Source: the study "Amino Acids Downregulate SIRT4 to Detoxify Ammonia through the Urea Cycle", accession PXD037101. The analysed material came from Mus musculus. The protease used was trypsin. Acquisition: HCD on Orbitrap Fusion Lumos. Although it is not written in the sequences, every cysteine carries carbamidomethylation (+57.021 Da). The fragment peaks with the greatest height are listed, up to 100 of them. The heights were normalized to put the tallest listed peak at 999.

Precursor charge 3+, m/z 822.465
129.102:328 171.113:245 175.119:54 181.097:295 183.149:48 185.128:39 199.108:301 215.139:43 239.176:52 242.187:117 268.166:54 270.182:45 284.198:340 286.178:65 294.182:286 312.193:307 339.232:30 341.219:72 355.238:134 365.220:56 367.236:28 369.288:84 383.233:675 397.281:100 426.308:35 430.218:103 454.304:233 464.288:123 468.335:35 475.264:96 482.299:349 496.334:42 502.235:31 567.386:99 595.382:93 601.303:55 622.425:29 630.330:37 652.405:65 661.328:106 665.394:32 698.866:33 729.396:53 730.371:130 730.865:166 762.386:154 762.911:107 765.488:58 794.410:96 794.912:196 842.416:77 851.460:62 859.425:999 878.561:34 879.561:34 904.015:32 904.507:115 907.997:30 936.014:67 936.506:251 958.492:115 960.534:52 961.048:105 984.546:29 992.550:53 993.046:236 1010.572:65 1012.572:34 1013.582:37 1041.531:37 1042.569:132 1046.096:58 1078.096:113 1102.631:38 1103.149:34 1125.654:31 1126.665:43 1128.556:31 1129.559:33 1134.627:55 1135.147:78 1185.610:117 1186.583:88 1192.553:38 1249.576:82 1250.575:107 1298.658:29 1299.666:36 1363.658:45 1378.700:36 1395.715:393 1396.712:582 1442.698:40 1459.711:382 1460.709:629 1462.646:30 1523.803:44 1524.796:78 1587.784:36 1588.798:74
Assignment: PTLAVIGLIKPLGSM[Oxidation]VPTGETQAR, confident
Modifications: oxidation on M15 | Matched intensity: 69% | Cleavages seen: 17 of 23 | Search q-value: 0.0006 | Taxon: Mus musculus
Ions assigned:
859.43 y8
383.23 b4
1460.71 y14 isotope
1396.71 y14-CH4SO isotope
1395.72 y14-CH4SO
1459.71 y14
482.30 b5
284.20 a3
312.19 b3
199.11 b2
181.10 b2-H2O
294.18 b3-H2O
171.11 a2
454.30 a5
762.39 y7
730.37 y14++
464.29 b5-H2O
242.19 IK internal
958.49 y9
1250.58 y12 isotope
661.33 y6
430.22 y8++
397.28 LAVI internal
567.39 a6
794.41 y15++
475.26 y4
595.38 b6
1249.58 y12
341.22 AVIG internal
936.01 y18++
286.18 TLA internal
652.41 b7
765.49 b8
365.22 b4-H2O
601.30 PLGSM[Oxidation]V internal
175.12 y1
268.17 PLG internal
992.55 y19++
270.18 VIG internal
215.14 TL internal
1442.70 y14-NH3
185.13 LA internal
1192.55 y11
1041.53 y10-CH4SO
879.56 b9 isotope
878.56 b9
502.24 PLGSM[Oxidation] internal